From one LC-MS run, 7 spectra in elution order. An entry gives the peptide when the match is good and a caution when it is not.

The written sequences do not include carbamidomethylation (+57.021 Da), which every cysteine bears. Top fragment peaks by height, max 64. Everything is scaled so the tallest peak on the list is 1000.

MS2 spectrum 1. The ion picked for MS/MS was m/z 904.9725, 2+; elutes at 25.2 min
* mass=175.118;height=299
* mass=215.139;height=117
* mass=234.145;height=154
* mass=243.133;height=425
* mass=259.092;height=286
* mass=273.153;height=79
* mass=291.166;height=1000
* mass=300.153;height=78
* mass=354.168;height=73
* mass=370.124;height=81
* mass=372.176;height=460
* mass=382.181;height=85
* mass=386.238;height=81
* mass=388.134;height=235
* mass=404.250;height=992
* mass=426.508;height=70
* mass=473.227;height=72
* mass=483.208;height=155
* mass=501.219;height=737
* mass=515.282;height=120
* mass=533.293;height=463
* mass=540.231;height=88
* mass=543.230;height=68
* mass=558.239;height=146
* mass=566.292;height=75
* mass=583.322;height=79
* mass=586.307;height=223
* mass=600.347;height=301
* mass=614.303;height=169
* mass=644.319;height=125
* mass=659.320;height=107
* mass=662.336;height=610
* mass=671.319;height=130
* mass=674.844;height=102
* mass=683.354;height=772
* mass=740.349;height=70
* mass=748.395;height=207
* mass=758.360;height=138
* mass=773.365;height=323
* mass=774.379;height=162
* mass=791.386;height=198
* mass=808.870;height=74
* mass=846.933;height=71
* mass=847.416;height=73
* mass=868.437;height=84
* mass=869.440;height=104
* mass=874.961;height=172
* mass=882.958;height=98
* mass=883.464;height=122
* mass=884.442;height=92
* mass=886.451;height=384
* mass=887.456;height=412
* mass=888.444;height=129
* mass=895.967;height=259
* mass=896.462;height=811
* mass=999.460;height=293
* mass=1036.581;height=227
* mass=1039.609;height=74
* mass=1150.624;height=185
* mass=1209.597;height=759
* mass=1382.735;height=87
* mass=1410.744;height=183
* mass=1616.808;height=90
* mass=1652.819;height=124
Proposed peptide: no peptide assigned

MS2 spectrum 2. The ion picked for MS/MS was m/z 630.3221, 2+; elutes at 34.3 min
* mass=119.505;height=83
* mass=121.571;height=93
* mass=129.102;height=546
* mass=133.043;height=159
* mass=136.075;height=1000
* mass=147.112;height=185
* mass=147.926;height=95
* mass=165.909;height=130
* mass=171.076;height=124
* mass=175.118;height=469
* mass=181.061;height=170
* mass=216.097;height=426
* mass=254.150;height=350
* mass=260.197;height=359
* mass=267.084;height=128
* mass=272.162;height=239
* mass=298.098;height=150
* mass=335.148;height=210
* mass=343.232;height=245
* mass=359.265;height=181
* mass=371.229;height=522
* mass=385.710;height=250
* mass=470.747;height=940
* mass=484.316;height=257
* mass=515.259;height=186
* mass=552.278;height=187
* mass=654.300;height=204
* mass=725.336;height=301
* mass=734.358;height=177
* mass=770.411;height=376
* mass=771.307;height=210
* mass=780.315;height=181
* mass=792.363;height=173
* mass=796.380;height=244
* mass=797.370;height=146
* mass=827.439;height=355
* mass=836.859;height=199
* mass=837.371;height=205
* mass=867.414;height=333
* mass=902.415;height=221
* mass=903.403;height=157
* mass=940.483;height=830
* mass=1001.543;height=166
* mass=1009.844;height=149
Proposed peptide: no reliable match

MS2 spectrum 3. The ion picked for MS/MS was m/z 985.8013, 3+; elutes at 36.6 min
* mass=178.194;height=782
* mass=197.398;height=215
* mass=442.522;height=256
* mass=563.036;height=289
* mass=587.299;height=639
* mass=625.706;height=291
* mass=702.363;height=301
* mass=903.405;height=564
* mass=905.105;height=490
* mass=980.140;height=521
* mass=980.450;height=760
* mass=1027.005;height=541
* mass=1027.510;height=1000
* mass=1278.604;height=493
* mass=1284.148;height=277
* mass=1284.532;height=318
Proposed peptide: AGDRPYQDAPVATNNPDREVQAETQGR (tentative)
Ions assigned: y10 2+ (587.299), y19 2+ (1027.005), y23 2+ (1278.604), b8 (903.405), prec-NH3 3+ (980.140), y19 2+ isotope (1027.510)

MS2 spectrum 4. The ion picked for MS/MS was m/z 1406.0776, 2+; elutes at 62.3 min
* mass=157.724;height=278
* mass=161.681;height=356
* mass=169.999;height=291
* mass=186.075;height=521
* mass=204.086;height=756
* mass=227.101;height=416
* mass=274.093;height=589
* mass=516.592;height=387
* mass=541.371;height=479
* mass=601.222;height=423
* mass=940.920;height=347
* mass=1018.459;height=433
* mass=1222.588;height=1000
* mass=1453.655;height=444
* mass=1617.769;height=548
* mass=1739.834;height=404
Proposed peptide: no peptide assigned

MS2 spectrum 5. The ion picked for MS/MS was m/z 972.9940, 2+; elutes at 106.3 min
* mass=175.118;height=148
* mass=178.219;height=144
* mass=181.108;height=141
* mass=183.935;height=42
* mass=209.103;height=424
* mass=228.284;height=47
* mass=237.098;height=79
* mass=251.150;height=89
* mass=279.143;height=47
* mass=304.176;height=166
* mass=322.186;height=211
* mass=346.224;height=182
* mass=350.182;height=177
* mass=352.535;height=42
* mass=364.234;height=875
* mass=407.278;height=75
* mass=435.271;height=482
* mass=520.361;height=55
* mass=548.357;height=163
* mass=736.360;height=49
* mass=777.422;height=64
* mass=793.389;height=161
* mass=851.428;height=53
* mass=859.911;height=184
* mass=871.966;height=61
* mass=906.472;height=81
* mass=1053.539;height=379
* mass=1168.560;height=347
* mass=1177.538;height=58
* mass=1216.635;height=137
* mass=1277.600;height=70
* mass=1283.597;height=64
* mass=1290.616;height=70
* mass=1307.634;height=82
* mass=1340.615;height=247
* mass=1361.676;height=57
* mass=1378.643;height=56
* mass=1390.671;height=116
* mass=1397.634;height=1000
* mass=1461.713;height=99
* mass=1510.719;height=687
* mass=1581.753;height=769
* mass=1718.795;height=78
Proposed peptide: unidentified

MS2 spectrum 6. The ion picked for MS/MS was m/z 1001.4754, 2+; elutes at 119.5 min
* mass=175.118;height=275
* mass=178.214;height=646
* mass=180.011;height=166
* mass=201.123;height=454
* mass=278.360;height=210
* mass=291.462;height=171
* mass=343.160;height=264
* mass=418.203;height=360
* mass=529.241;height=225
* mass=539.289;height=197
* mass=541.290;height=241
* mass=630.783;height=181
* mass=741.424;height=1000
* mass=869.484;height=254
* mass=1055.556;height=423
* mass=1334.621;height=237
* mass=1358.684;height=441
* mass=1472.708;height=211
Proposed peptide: unidentified
Some peaks fit a peptide that may have been co-isolated: DINWDSSQWQPLIQDR/2 at m/z 1000.97, with y1 (175.118), b3 (343.160), y3 (418.203), b4 (529.241), y6 (741.424), y7 (869.484), y12 (1472.708)

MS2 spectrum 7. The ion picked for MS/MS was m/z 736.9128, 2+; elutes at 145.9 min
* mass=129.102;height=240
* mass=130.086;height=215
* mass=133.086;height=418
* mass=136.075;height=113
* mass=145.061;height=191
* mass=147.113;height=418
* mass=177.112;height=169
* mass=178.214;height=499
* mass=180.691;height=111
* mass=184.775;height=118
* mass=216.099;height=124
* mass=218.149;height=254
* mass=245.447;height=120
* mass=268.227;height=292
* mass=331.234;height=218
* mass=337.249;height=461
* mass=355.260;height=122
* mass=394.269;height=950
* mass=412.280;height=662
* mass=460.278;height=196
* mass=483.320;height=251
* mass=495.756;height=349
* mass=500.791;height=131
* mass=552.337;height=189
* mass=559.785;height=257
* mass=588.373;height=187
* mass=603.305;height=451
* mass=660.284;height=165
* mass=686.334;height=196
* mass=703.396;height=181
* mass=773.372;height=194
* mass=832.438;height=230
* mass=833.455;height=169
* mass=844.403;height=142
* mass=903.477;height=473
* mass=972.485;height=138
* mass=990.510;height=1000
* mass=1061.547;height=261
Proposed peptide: no reliable match

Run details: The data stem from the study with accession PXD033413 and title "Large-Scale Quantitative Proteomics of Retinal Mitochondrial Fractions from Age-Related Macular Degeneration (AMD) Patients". Source organism: Homo sapiens. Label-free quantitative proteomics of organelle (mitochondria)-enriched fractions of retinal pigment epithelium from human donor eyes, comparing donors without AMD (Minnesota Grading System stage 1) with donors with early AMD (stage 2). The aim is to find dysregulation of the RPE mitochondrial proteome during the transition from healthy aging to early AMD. Sample details: material: retinal pigment epithelium, organelle-enriched fraction; clinical group: early AMD (Minnesota Grading System stage 2). The digestion used trypsin. The mass spectrometer used for acquisition was Orbitrap Fusion Lumos.